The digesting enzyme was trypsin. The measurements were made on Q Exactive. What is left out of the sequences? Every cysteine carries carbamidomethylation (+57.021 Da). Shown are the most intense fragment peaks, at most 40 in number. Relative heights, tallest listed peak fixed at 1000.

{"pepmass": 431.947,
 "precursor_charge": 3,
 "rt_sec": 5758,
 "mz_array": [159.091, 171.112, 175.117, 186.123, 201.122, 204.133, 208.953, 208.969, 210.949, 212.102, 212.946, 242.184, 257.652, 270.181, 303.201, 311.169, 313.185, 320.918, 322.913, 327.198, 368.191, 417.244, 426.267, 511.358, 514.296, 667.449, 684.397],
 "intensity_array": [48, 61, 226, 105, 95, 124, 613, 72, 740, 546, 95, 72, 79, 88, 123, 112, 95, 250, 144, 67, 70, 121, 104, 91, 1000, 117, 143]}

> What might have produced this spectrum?
* LKVGIVGLPNVGK (99%)

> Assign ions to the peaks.
514.296,y5+
684.397,y7+
204.133,y2+
303.201,y3+
417.244,y4+
667.449,b7+
311.169,internal PNV
186.123,y2-H2O+
426.267,parent-NH3+++
511.358,b5+
270.181,internal VGI
257.652,y5++
242.184,b2+
368.191,internal PNVG
327.198,internal GIVG

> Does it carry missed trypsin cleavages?
Uncut after K2; total 1.